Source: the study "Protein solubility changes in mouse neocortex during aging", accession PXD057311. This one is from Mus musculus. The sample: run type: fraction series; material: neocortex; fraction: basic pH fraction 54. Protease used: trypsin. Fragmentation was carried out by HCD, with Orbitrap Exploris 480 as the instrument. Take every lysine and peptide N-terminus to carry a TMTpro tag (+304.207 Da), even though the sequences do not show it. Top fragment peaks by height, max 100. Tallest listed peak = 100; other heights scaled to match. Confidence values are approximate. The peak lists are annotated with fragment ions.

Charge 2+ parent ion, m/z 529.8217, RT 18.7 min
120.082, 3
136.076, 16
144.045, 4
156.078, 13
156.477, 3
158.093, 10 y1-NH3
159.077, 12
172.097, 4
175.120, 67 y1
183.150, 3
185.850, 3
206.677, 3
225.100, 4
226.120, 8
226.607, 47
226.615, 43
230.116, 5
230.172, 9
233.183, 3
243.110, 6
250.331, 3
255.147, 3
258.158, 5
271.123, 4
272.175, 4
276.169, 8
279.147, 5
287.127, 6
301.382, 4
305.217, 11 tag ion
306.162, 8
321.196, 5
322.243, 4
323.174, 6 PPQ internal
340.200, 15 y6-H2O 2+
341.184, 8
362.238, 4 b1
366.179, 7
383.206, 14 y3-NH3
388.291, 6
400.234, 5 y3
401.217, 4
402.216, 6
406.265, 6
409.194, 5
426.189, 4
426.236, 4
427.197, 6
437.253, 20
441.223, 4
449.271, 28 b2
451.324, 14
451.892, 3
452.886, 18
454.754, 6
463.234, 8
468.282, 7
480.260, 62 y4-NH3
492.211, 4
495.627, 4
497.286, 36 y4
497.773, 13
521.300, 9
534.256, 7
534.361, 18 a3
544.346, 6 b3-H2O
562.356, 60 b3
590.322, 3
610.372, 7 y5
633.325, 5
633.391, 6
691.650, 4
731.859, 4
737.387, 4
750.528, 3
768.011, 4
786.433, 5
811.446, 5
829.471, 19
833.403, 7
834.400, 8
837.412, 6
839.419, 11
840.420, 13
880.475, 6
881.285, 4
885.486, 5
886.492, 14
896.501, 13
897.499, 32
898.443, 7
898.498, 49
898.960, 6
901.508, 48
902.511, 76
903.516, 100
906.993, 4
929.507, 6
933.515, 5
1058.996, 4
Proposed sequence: GSLPPQR [95%]
Chemical formula: C40[13C]7H80N12[15N]2O13
Theoretical neutral mass: 1057.6205 Da
Mass error: +7.9 ppm
Share of listed intensity explained: 28%
Bonds covered: 5 of 6
Taxon: Mus musculus
Measured neutral mass: 1057.629 Da